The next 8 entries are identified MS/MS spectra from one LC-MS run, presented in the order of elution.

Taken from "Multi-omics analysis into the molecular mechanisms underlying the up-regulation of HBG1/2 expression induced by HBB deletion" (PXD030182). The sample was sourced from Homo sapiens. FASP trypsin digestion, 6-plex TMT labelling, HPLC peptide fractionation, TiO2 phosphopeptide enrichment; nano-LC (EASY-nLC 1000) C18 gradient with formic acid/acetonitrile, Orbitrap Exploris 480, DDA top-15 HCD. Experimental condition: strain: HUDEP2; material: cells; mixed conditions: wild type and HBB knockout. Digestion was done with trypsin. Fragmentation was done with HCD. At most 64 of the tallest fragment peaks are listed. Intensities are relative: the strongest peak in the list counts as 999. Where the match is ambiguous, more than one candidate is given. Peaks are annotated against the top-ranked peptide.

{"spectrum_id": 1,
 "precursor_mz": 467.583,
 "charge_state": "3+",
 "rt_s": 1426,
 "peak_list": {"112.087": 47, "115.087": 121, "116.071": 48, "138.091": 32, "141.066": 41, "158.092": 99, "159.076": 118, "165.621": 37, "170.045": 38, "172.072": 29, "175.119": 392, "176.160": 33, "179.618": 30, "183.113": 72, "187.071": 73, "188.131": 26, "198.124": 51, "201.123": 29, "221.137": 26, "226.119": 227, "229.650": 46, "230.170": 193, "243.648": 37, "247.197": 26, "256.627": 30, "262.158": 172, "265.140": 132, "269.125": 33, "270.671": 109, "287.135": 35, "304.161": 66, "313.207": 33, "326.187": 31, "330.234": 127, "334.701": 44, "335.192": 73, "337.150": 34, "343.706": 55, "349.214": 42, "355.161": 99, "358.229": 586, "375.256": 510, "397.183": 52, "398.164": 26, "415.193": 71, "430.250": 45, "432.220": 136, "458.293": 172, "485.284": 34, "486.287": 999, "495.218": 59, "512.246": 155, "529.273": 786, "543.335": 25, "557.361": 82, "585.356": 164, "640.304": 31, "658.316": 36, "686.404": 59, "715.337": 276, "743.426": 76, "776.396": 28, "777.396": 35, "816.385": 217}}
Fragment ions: y1 +R (175.119), y2 +E (304.161), y3 +Q (432.220), y4 +P (529.273), y4++ (265.140), y5 +E (658.316), y6 +G (715.337), y7 +T (816.385), b1 +(+229.16)-Q (358.229), b2 +Q (486.287), b3 +V (585.356), b4 +T (686.404), b5 +G (743.426), y1-NH3 (158.092), y2-NH3 (287.135), y3-NH3 (415.193), y4-NH3 (512.246), y4-NH3++ (256.627), y5-H2O (640.304), a1 (330.234), a2 (458.293), a3 (557.361), int(TG-H2O) (141.066), int(TG) (159.076), int(VT-H2O) (183.113), int(GE) (187.071), int(PQ-CO) (198.124), int(VT) (201.123), int(PQ) (226.119), int(EPQ-H2O) (337.150), int(EPQ) (355.161), R-NH3 immonium (112.087), cleaved tag (230.170)
Leading candidate: (+229.16)-QQVTGEPQER
Confidence: 99%
Other contenders: -
Modifications: a TMT 6/10/11-plex tag on the N-terminus; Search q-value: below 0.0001

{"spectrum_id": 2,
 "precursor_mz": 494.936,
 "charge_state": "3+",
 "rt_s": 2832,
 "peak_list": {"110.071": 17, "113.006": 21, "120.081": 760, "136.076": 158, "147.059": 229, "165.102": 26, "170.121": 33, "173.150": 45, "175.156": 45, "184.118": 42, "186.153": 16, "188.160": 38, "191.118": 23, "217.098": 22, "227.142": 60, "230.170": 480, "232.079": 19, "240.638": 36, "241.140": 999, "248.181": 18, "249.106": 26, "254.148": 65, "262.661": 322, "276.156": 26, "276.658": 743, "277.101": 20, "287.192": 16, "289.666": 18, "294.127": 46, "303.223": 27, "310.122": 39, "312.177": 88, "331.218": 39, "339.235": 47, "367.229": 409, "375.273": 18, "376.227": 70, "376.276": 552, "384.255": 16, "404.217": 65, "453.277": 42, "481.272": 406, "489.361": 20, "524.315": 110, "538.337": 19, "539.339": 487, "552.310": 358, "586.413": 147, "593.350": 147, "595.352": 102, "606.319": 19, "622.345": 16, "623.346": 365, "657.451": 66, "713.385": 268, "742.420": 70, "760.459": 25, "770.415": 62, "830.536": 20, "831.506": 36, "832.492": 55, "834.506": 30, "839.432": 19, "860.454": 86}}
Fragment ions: y1 +K[+229.1629] (376.276), y2 +Y (539.339), y3 +C[+71.0371] (713.385), y4 +F (860.454), b1 +[+229.1629]-H (367.229), b1++ (184.118), b2 +N (481.272), b2++ (241.140), b3 +A (552.310), b3++ (276.658), b4 +A (623.346), b4++ (312.177), b5 +F (770.415), b4-NH3 (606.319), a1 (339.235), a2 (453.277), a3 (524.315), a4 (595.352), a5 (742.420), H immonium (110.071), F immonium (120.081), Y immonium (136.076), cleaved tag (230.170)
Leading candidate: [+229.1629]-HNAAFC[+71.0371]YK[+229.1629]
Confidence: 90%
Other contenders: -

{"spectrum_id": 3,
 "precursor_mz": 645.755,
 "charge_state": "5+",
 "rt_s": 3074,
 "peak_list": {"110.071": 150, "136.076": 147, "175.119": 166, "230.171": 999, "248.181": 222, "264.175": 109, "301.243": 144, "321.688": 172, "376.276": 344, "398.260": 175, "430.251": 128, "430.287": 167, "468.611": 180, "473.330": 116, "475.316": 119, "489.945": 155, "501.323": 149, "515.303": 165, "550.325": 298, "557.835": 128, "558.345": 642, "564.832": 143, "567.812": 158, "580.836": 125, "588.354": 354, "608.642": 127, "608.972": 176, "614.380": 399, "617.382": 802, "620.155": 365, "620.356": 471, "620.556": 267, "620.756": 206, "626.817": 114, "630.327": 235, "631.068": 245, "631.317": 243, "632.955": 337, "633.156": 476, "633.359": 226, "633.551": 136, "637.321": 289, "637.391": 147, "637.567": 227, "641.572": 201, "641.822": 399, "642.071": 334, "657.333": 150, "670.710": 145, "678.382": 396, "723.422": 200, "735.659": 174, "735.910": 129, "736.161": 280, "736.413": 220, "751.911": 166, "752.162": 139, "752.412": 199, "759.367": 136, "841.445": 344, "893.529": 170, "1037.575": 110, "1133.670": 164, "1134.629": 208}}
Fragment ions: y1 +K[+229.1629] (376.276), y2 +C[+71.0371] (550.325), y4 +GA (678.382), y5 +Y (841.445), y7 +PV (1037.575), y8 +P (1134.629), y8++ (567.812), prec-CH4SO^5 (632.955), Y immonium (136.076), cleaved tag (230.171), prec-CH4SO^5 M+1 (633.156), prec-CH4SO^5 M+2 (633.359)
Leading candidate: [+229.1629]-RPM[+15.9949]GQM[+15.9949]K[+229.1629]PDDSK[+229.1629]PPVYGAC[+71.0371]K[+229.1629]
Confidence: 90%
Other contenders: -

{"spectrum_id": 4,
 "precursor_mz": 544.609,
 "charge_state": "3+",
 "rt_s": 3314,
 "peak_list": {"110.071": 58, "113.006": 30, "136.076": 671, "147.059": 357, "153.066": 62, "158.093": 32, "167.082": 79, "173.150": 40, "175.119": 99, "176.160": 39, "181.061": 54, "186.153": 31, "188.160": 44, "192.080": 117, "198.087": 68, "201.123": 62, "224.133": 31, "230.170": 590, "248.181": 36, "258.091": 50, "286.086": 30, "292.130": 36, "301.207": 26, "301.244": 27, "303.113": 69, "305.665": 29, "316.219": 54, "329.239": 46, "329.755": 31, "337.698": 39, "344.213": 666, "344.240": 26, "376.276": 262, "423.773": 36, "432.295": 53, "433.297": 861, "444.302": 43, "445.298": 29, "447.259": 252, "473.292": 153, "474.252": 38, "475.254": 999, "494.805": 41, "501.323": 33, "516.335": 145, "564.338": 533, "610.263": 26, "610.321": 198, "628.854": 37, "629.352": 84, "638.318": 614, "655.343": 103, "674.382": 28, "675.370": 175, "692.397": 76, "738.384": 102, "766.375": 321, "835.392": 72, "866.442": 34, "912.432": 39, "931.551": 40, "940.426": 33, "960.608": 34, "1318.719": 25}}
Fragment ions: y1 +K[+229.1629] (376.276), y2 +G (433.297), y3 +M (564.338), y4 +Q (692.397), y5 +C[+71.0371] (866.442), b1 +[+229.1629]-N (344.213), b2 +M (475.254), b3 +Y (638.318), b4 +Q (766.375), b5 +C[+71.0371] (940.426), y4-H2O (674.382), y4-NH3 (675.370), a1 (316.219), a2 (447.259), a3 (610.321), a4 (738.384), a5 (912.432), int(YQ) (292.130), int(QC[+71.0371]) (303.113), Y immonium (136.076), cleaved tag (230.170)
Leading candidate: [+229.1629]-NMYQC[+71.0371]QMGK[+229.1629]
Confidence: 90%
Other contenders: -

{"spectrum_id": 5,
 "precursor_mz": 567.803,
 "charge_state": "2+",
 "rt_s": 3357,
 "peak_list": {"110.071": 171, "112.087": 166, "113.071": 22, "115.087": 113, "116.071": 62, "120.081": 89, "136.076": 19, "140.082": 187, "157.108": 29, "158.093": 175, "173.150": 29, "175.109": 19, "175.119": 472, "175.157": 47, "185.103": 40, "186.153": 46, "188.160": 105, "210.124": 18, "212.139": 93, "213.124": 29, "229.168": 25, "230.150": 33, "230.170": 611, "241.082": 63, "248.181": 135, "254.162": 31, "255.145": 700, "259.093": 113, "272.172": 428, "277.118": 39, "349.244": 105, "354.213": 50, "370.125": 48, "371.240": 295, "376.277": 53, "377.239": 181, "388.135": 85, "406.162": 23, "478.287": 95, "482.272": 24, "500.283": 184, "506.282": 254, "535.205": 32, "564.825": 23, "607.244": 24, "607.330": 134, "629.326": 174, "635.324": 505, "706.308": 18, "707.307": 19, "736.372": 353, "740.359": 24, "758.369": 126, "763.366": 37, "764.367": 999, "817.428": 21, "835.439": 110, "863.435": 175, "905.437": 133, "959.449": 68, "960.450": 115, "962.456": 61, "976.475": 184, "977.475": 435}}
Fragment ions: y1 +R (175.119), y2 +P (272.172), y3 +V (371.240), y4 +E (500.283), y5 +E (629.326), y6 +E (758.369), b1 +(+229.16)-F (377.239), b2 +E (506.282), b3 +E (635.324), b4 +E (764.367), b5 +V (863.435), y1-H2O (157.108), y1-NH3 (158.093), y2-H2O (254.162), y2-NH3 (255.145), y3-NH3 (354.213), y4-H2O (482.272), y6-H2O (740.359), a1 (349.244), a2 (478.287), a3 (607.330), a4 (736.372), a5 (835.439), int(EE-H2O) (241.082), int(EE) (259.093), int(EEE-H2O) (370.125), int(EEE) (388.135), R-NH3 immonium (112.087), F immonium (120.081), cleaved tag (230.170)
Leading candidate: (+229.16)-FEEEVPR
Confidence: 99%
Other contenders: -
Modifications: a TMT 6/10/11-plex tag on the N-terminus; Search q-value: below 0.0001

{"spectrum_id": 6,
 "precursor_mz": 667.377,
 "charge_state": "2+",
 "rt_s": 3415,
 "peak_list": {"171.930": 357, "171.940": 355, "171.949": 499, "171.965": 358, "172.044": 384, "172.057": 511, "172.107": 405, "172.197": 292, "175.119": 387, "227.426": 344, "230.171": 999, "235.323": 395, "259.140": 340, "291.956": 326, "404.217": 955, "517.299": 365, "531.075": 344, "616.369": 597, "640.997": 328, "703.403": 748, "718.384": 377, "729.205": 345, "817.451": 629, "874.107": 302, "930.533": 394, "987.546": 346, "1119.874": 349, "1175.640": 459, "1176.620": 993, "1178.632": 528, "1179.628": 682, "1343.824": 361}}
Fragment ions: y1 +R (175.119), y8 (718.384), y9 +V (817.451), b1 +[+229.1629]-C[+71.0371] (404.217), b2 +I (517.299), b3 +V (616.369), b4 +S (703.403), b7 +VAG (930.533), b8 +G (987.546), y2-NH3 (259.140), cleaved tag (230.171)
Leading candidate: [+229.1629]-C[+71.0371]IVSVAGGATR
Confidence: 90%
Other contenders: -

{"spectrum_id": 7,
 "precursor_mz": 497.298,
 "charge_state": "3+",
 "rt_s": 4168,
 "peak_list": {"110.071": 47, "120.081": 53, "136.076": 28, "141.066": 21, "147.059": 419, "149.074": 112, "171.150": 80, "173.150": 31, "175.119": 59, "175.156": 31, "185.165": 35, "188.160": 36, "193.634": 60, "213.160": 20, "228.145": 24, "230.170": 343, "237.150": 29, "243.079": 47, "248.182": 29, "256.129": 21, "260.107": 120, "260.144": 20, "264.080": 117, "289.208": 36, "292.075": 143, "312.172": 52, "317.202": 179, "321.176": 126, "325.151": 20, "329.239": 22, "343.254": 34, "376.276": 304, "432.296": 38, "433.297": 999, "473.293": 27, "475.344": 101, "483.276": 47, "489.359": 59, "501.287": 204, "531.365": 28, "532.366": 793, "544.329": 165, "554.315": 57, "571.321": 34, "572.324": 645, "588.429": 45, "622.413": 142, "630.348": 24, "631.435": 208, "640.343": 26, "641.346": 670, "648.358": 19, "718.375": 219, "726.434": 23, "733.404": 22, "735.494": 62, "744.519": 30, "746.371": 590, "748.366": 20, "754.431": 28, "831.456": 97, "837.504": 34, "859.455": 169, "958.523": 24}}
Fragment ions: y1 +K[+229.1629] (376.276), y2 +G (433.297), y3 +V (532.366), y4 +V (631.435), y5 +L (744.519), b1 +[+229.1629]-S (317.202), b3 +PS (501.287), b4 +A (572.324), b5 +C[+71.0371] (746.371), b6 +L (859.455), b7 +V (958.523), b3-H2O (483.276), b4-H2O (554.315), a1 (289.208), a3 (473.293), a4 (544.329), a5 (718.375), a6 (831.456), int(LV-CO) (185.165), int(LV) (213.160), int(PSA) (256.129), cleaved tag (230.170)
Leading candidate: [+229.1629]-SPSAC[+71.0371]LVVGK[+229.1629]
Confidence: 90%
Other contenders: -

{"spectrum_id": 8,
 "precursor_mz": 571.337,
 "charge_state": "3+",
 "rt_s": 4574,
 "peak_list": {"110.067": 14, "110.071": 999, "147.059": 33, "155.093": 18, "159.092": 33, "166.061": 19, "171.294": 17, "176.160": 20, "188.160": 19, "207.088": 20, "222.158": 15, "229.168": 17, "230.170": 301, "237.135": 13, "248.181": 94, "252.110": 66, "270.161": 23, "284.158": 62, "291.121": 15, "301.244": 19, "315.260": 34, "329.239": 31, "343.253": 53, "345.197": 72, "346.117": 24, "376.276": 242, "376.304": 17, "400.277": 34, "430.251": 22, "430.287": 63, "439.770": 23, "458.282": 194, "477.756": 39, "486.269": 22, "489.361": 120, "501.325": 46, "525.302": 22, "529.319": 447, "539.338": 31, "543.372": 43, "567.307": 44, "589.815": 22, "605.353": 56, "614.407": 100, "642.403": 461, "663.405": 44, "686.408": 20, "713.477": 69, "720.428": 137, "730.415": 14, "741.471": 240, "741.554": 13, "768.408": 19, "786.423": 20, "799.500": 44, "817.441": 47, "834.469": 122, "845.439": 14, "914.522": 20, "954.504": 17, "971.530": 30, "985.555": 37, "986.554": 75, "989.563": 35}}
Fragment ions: y1 +K[+229.1629] (376.276), y2 +I (489.361), y3 +C[+71.0371] (663.405), y4 +G (720.428), y5 +N (834.469), y6 +H (971.530), y6++ (486.269), b1 +[+229.1629]-L (343.253), b2 +G (400.277), b3 +E (529.319), b4 +L (642.403), b5 +V (741.471), b6++ +H (439.770), b8++ +NG (525.302), y5-NH3 (817.441), y6-NH3 (954.504), y6-NH3++ (477.756), a1 (315.260), a3 (501.325), a4 (614.407), a5 (713.477), int(VH) (237.135), int(HN) (252.110), int(NGC[+71.0371]) (346.117), H immonium (110.071), cleaved tag (230.170)
Leading candidate: [+229.1629]-LGELVHNGC[+71.0371]IK[+229.1629]
Confidence: 90%
Other contenders: -